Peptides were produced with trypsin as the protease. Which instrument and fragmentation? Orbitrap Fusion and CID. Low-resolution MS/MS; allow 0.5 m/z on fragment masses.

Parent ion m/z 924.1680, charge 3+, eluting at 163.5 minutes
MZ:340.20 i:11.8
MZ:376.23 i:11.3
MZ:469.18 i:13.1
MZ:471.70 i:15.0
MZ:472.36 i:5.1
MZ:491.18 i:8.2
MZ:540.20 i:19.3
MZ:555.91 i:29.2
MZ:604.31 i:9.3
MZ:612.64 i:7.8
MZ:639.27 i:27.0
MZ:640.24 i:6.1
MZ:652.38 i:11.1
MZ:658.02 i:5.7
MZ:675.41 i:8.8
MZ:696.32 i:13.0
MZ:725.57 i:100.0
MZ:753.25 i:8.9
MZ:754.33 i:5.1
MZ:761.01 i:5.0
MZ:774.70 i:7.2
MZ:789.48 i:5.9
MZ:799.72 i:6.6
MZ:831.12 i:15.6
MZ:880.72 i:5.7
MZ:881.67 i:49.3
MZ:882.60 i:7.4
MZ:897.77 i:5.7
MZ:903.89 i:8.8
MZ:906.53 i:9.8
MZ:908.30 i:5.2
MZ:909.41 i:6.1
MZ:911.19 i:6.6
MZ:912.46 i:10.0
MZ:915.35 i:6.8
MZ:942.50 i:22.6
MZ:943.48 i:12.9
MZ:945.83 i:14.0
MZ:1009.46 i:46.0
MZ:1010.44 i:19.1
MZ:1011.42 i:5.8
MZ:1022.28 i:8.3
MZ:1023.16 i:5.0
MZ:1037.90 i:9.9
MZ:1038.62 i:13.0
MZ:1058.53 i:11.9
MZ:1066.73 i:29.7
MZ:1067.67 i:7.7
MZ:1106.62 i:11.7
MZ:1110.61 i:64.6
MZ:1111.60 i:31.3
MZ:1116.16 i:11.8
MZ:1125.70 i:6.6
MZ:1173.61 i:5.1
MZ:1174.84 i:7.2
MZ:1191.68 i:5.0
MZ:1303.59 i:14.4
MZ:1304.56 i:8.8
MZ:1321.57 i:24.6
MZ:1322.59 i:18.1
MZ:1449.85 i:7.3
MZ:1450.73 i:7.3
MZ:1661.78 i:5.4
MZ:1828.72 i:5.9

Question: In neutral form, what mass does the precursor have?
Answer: First m/z − 1.00728, then × 3: 2769.482 Da.

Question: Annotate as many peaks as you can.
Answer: y1 at 376.23; y2 at 491.18; y3 at 604.31; y4 at 675.41; y7 at 942.50; y7(2+) at 471.70; y9 at 1110.61; y9(2+) at 555.91; y12 at 1449.85; y12(2+) at 725.57; y13(2+) at 789.48; y15(2+) at 881.67; y16(2+) at 945.83; y18(2+) at 1037.90; y19(2+) at 1066.73; y20(2+) at 1116.16; b6 at 469.18; b7 at 540.20; b8 at 639.27; b9 at 696.32; b10 at 753.25; b13 at 1106.62; b15 at 1321.57; b18(2+) at 831.12; b20 at 1828.72; b15-H2O at 1303.59; b15-H2O(2+) at 652.38; b12 or y17(2+) at 1009.46; b8+i at 640.24; b10+i at 754.33; y7+i at 943.48; y9+i at 1111.60; b15-H2O+i at 1304.56; b15+i at 1322.59; y12+i at 1450.73

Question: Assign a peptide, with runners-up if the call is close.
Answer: [Acetyl]-AAAAAAAVGGQQPSQPELPAPGLALDK[TMT6plex], 99%

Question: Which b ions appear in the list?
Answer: b6, b7, b8, b9, b10, b13, b15, b18 and b20.

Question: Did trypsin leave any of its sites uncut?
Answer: Missed cleavages: none.

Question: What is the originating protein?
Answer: E3 ubiquitin-protein ligase UBR3 (UBR3, Q6ZT12), residues 2 to 28.

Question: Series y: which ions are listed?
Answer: y1, y2, y3, y4, y7, y9, y12, y13, y15, y16, y18, y19 and y20.